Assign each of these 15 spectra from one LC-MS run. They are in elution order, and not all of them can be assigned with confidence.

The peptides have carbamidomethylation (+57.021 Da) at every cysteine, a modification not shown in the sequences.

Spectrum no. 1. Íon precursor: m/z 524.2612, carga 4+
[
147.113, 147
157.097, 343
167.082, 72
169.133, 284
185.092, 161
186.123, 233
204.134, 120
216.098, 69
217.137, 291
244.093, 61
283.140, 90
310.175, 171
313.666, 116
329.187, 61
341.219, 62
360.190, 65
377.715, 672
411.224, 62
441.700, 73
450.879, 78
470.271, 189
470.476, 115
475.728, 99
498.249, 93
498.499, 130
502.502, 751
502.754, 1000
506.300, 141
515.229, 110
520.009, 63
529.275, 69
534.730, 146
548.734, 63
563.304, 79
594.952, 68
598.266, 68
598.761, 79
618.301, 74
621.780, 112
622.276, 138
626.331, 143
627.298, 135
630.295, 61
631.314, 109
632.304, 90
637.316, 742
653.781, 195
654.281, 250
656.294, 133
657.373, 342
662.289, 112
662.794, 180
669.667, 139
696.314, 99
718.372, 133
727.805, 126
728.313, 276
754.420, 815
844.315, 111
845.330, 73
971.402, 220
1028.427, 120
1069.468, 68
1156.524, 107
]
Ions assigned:
147.113 → y1+
657.373 → y5+
329.187 → y5++
754.420 → y6+
377.715 → y6++
470.271 → y8++
563.304 → y10++
637.316 → y17+++
669.667 → y18+++
502.502 → y18++++
185.092 → b2+
167.082 → b2-H2O+
662.289 → b13-NH3++
157.097 → a2+
520.009 → precursor-NH3++++
244.093 → internal ADG
502.754 → y18++++ M+1
662.794 → b13-NH3++ M+1
Peptide call: SPGTRPEDEADGKPPQREK (prob. 90%)
Precursor mass error: +0.9 ppm
Matched intensity: 51%
Taxon: Mus musculus

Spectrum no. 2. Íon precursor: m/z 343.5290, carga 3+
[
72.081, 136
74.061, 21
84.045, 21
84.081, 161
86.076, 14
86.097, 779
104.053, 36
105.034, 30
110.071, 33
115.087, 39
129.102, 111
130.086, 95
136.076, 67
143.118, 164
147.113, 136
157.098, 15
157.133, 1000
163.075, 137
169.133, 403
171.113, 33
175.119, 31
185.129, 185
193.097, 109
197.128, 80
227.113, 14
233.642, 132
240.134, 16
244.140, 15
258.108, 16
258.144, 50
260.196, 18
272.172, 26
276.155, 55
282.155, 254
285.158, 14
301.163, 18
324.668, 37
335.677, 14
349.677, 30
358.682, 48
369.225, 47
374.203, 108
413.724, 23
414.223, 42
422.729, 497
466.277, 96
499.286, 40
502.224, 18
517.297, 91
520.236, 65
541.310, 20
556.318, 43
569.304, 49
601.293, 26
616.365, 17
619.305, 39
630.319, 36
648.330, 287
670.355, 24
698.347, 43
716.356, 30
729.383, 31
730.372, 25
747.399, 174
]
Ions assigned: no assignments
Peptide call: not identified

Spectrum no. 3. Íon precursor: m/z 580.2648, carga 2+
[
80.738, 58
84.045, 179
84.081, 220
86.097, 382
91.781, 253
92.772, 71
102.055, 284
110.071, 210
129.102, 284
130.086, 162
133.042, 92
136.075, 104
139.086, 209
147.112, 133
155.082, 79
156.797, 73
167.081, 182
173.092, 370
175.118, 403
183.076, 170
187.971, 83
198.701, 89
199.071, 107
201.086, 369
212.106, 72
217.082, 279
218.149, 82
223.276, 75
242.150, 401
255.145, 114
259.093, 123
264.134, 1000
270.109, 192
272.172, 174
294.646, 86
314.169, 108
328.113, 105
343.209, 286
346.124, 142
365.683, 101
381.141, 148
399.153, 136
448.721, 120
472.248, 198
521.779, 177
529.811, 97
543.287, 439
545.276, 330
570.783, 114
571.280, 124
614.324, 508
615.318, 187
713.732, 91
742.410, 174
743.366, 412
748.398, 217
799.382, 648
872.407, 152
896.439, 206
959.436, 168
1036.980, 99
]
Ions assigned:
175.118 → y1+
272.172 → y2+
343.209 → y3+
472.248 → y4+
543.287 → y5+
614.324 → y6+
743.366 → y7+
872.407 → y8+
959.436 → y9+
201.086 → b2+
255.145 → y2-NH3+
183.076 → b2-H2O+
270.109 → b3-H2O+
399.153 → b4-H2O+
102.055 → a1+
173.092 → a2+
328.113 → internal SEE-H2O
346.124 → internal SEE
84.045 → E-H2O immonium
Peptide call: EASEEAAEAPR (prob. 99%)
Precursor mass error: -0.2 ppm
Matched intensity: 38%
Taxon: Mus musculus

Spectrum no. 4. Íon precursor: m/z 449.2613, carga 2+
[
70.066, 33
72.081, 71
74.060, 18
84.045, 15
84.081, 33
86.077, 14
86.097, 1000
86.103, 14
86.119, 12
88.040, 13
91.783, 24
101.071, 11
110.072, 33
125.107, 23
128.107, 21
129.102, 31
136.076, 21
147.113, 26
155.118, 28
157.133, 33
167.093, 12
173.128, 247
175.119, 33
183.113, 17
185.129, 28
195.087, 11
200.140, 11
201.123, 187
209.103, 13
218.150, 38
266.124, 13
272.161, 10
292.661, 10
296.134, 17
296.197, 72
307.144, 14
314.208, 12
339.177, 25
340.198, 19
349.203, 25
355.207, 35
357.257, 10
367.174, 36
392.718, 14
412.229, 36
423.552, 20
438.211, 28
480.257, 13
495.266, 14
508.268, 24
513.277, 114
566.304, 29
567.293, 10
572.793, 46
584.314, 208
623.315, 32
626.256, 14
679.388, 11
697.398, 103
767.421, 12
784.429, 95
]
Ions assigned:
147.113 → y1+
218.150 → y2+
355.207 → y3+
412.229 → y4+
513.277 → y5+
584.314 → y6+
292.661 → y6++
697.398 → y7+
349.203 → y7++
784.429 → y8+
392.718 → y8++
201.123 → b2+
314.208 → b3+
129.102 → y1-H2O+
200.140 → y2-H2O+
495.266 → y5-H2O+
566.304 → y6-H2O+
567.293 → y6-NH3+
679.388 → y7-H2O+
340.198 → y7-H2O++
183.113 → b2-H2O+
296.197 → b3-H2O+
173.128 → a2+
157.133 → internal IA-CO
167.093 → internal GH-CO
185.129 → internal IA
195.087 → internal GH
209.103 → internal HA
266.124 → internal GHA
272.161 → internal SIA
296.134 → internal TGH
367.174 → internal ATGH
74.060 → T immonium
84.081 → K-NH3 immonium
86.097 → L/I immonium
110.072 → H immonium
Peptide call: LSIATGHAK (prob. 99%)
Precursor mass error: +0.1 ppm
Matched intensity: 82%
Taxon: Mus musculus

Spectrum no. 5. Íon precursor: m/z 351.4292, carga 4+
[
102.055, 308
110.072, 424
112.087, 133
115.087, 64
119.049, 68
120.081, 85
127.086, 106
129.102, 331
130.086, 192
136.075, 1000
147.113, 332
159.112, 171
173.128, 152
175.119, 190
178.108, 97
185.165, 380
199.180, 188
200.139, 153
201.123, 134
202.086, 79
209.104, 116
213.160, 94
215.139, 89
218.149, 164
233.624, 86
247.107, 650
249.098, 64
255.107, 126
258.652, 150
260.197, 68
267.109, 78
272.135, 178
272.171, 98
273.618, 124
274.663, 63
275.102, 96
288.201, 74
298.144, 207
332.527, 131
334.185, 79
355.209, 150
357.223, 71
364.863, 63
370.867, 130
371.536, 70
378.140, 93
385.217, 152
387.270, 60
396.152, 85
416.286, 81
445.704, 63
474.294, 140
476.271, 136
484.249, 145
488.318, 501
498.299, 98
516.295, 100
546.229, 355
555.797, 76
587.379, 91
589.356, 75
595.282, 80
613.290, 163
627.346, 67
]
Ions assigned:
147.113 → y1+
218.149 → y2+
355.209 → y3+
178.108 → y3++
484.249 → y4+
613.290 → y5+
332.527 → y8+++
555.797 → y9++
370.867 → y9+++
129.102 → y1-H2O+
130.086 → y1-NH3+
200.139 → y2-H2O+
201.123 → y2-NH3+
233.624 → y4-H2O++
595.282 → y5-H2O+
298.144 → y5-H2O++
275.102 → b2-H2O+
546.229 → b4-H2O+
273.618 → b4-H2O++
102.055 → a1+
209.104 → internal HA
249.098 → internal EH-H2O
267.109 → internal EH
272.135 → internal DR
378.140 → internal EEH-H2O
385.217 → internal DRL
396.152 → internal EEH
498.299 → internal DRLL
110.072 → H immonium
112.087 → R-NH3 immonium
136.075 → Y immonium
Peptide call: EYDRLLEEHAK (prob. 99%)
Precursor mass error: -0.8 ppm
Matched intensity: 57%
Taxon: Mus musculus

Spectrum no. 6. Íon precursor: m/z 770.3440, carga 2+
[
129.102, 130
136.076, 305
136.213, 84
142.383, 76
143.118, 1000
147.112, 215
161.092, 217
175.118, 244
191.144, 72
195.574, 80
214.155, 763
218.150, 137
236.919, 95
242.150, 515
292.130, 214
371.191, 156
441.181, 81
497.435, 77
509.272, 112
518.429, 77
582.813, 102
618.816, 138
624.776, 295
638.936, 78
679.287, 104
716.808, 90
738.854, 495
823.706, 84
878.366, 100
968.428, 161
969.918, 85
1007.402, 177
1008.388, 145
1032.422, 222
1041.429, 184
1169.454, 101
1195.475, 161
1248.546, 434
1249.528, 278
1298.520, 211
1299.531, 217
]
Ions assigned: no assignments
Peptide call: unidentified

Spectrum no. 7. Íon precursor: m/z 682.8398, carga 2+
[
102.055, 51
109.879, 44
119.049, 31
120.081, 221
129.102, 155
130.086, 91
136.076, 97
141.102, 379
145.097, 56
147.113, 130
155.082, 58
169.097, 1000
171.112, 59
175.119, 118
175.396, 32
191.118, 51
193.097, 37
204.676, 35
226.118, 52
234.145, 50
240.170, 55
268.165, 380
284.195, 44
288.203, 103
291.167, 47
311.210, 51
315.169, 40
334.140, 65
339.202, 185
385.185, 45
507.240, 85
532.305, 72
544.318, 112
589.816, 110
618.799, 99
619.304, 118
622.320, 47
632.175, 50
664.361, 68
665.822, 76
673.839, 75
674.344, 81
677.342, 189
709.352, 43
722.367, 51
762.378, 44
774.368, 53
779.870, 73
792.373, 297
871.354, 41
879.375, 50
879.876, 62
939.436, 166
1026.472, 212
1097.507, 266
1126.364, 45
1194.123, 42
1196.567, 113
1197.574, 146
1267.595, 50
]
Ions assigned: no assignments
Peptide call: no confident match

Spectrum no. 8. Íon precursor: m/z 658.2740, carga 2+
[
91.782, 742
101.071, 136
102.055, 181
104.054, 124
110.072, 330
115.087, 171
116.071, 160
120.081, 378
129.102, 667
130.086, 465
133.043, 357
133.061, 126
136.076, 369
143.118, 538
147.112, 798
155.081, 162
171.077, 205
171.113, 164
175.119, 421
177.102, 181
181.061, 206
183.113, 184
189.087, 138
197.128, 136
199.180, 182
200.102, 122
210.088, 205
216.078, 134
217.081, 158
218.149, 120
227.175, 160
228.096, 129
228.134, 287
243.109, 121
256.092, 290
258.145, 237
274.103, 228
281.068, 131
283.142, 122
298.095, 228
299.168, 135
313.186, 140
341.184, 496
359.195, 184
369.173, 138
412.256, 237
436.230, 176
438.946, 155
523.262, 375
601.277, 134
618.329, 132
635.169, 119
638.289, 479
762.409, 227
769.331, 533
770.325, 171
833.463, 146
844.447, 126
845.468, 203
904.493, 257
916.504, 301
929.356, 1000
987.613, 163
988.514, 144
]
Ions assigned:
175.119 → y1+
436.230 → y4+
523.262 → y5+
638.289 → y6+
769.331 → y7+
929.356 → y8+
217.081 → b2+
274.103 → b3+
256.092 → b3-H2O+
369.173 → b4-H2O+
102.055 → a1+
189.087 → a2+
258.145 → internal SGI
104.054 → M immonium
120.081 → F immonium
133.043 → C(cam) immonium
Peptide call: ESGICMDSGGFR (prob. 99%)
Precursor mass error: +0.1 ppm
Matched intensity: 32%
Taxon: Mus musculus

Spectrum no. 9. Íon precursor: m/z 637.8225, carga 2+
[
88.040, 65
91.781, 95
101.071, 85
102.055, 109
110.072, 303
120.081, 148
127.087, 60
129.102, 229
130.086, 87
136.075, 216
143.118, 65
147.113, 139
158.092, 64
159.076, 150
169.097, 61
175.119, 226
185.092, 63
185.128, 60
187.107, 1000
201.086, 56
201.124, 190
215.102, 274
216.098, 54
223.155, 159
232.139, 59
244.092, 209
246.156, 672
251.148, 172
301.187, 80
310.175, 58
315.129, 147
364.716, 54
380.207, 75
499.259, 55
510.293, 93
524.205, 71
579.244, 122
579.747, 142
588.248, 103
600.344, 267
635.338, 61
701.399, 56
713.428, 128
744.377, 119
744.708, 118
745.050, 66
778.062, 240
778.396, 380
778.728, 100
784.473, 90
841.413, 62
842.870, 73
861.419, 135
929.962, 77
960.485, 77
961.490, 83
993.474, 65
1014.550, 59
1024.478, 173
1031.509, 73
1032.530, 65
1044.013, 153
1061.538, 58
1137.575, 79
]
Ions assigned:
175.119 → y1+
600.344 → y6+
713.428 → y7+
784.473 → y8+
1014.550 → y10+
158.092 → y1-NH3+
102.055 → a1+
Peptide call: EMTEALGPGTIR (prob. 80%); or none of these (prob. 20%)

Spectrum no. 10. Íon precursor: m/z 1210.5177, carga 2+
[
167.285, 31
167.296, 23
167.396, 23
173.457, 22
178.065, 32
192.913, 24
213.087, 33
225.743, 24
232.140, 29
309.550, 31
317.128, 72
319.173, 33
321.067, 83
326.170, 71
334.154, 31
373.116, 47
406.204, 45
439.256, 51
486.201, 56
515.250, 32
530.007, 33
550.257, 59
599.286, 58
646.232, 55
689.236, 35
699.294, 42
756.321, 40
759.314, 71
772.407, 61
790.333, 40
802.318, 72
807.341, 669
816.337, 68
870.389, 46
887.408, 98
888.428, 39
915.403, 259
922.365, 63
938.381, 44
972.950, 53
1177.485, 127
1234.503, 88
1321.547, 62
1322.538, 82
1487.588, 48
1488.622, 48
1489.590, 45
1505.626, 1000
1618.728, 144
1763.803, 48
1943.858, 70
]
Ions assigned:
232.140 → y2+
319.173 → y3+
406.204 → y4+
550.257 → y6+
807.341 → y8+
922.365 → y9+
1177.485 → y12+
1234.503 → y13+
1321.547 → y14+
1505.626 → y16+
1618.728 → y17+
1943.858 → y20+
317.128 → b3+
689.236 → b6+
802.318 → b7+
915.403 → b8+
887.408 → a8+
213.087 → internal PD
321.067 → internal CC
326.170 → internal PDL
373.116 → internal CPD
439.256 → internal PDLL
486.201 → internal CPDL
Peptide call: GVCCPDLLPSSGPGTDPCGSSSGR (prob. 99%)
Precursor mass error: +0.2 ppm
Matched intensity: 73%
Taxon: Mus musculus

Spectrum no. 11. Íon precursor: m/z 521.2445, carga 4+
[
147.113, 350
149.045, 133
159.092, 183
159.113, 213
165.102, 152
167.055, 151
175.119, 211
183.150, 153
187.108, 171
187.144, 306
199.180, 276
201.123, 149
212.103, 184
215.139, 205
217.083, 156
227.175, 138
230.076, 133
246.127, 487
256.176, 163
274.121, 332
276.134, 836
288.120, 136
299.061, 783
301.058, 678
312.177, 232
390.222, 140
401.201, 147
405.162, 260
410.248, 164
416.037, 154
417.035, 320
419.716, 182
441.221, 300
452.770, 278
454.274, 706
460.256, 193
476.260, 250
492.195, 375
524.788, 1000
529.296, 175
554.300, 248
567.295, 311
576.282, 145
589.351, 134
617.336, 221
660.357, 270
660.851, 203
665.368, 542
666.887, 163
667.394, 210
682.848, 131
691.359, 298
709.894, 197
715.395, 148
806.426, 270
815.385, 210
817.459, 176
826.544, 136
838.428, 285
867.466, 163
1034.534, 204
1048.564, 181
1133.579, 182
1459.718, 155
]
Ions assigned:
175.119 → y1+
312.177 → y2+
441.221 → y3+
554.300 → y4+
691.359 → y5+
838.428 → y6+
419.716 → y6++
476.260 → y7++
1048.564 → y8+
524.788 → y8++
682.848 → y11++
274.121 → b2+
405.162 → b3+
492.195 → b4+
246.127 → a2+
Peptide call: CLMSPENSDPLFHLEHR (prob. 99%)
Precursor mass error: +1.4 ppm
Matched intensity: 29%
Taxon: Mus musculus

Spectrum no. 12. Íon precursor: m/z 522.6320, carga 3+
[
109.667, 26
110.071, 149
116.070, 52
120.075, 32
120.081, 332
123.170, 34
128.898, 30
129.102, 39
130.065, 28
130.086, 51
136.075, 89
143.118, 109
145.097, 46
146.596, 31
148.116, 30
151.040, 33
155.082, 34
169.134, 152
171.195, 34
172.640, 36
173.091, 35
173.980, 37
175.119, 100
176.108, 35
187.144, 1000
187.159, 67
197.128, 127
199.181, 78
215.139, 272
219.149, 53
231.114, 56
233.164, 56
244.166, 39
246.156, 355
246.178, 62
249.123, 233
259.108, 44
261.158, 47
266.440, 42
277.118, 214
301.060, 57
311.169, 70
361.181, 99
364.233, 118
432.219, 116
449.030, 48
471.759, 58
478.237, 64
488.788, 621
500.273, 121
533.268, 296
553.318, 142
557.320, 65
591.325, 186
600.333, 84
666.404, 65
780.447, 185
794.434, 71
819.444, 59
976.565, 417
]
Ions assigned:
175.119 → y1+
553.318 → y4+
666.404 → y5+
780.447 → y6+
976.565 → y8+
488.788 → y8++
215.139 → b2+
197.128 → b2-H2O+
187.144 → a2+
249.123 → internal EF-CO
259.108 → internal EF-H2O
277.118 → internal EF
311.169 → internal PVN
364.233 → internal LHL
110.071 → H immonium
120.081 → F immonium
Peptide call: TLEFVPVNLHLQR (prob. 99%)
Precursor mass error: +1.0 ppm
Matched intensity: 56%
Taxon: Mus musculus

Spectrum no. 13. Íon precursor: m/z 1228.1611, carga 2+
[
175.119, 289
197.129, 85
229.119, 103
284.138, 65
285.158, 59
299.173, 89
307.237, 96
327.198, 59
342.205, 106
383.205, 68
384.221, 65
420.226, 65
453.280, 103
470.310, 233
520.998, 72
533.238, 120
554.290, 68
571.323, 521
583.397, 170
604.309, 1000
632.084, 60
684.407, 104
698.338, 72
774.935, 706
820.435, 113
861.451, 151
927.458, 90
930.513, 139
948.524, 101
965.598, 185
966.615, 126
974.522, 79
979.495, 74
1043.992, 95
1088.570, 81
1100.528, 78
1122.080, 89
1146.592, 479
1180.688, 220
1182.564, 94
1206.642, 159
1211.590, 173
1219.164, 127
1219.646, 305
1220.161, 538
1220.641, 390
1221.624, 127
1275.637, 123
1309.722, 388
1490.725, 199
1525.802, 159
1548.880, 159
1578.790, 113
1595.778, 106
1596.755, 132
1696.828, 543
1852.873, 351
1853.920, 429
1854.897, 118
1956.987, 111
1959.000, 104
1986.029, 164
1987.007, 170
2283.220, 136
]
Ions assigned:
175.119 → y1+
470.310 → y4+
583.397 → y5+
965.598 → y8+
1180.688 → y10+
1309.722 → y11+
1525.802 → y13+
327.198 → b3+
384.221 → b4+
930.513 → b9+
1146.592 → b11+
1275.637 → b12+
1490.725 → b14+
1986.029 → b18+
453.280 → y4-NH3+
1854.897 → b17-H2O+
1219.164 → precursor-H2O++
1219.646 → precursor-NH3++
285.158 → internal NLG
Peptide call: VNLGVGAYRTDESQPWVLPVVR (prob. 90%)
Precursor mass error: +2.3 ppm
Matched intensity: 30%
Taxon: Mus musculus

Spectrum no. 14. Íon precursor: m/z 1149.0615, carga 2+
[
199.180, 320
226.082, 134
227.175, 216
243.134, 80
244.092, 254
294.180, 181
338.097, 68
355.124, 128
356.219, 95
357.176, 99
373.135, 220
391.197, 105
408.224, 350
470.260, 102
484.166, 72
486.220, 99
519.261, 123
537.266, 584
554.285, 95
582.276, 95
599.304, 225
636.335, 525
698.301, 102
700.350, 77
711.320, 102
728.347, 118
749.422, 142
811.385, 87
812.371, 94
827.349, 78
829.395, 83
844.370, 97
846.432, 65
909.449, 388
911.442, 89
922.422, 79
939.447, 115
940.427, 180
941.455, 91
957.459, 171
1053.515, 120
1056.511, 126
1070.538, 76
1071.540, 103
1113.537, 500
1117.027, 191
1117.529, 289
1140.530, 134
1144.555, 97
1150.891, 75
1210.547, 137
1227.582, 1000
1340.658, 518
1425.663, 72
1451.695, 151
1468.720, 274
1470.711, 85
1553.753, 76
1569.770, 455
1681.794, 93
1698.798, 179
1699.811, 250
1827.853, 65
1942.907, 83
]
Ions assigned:
294.180 → y2+
408.224 → y3+
537.266 → y4+
636.335 → y5+
749.422 → y6+
909.449 → y7+
1056.511 → y8+
1113.537 → y9+
1227.582 → y10+
1340.658 → y11+
1468.720 → y12+
1569.770 → y13+
1698.798 → y14+
1827.853 → y15+
227.175 → b2+
356.219 → b3+
470.260 → b4+
599.304 → b5+
728.347 → b6+
829.395 → b7+
957.459 → b8+
1070.538 → b9+
391.197 → y3-NH3+
519.261 → y4-H2O+
1210.547 → y10-NH3+
1451.695 → y12-NH3+
1681.794 → y14-NH3+
582.276 → b5-NH3+
711.320 → b6-NH3+
811.385 → b7-H2O+
812.371 → b7-NH3+
939.447 → b8-H2O+
940.427 → b8-NH3+
1053.515 → b9-NH3+
199.180 → a2+
700.350 → a6+
226.082 → internal EN-H2O
243.134 → internal LE
244.092 → internal EN
355.124 → internal ENE-H2O
357.176 → internal LEN
373.135 → internal ENE
486.220 → internal LENE
1699.811 → y14+ M+1
Peptide call: LLENEETQINGFCIVENFK (prob. 99%)
Precursor mass error: +1.7 ppm
Matched intensity: 82%
Taxon: Mus musculus

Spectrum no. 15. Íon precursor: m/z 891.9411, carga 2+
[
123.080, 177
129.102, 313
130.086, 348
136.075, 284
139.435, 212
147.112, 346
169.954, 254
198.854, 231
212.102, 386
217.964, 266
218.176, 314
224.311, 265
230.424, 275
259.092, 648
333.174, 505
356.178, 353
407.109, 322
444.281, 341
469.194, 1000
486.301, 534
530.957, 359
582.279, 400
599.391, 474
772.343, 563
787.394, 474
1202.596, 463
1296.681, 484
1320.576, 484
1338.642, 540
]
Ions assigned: no assignments
Peptide call: unassigned

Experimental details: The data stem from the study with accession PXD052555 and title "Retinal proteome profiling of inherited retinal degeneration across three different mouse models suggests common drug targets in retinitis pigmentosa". Organism: Mus musculus. Experimental condition: material: retina; genotype: Pde6b rd10 homozygous; health: retinitis pigmentosa model; time: postnatal day 38; setting: dark rearing to postnatal day 28, then cyclic light rearing for 9 days; sex: male. Protein cleavage by trypsin. Instrument and fragmentation method: Q Exactive, HCD.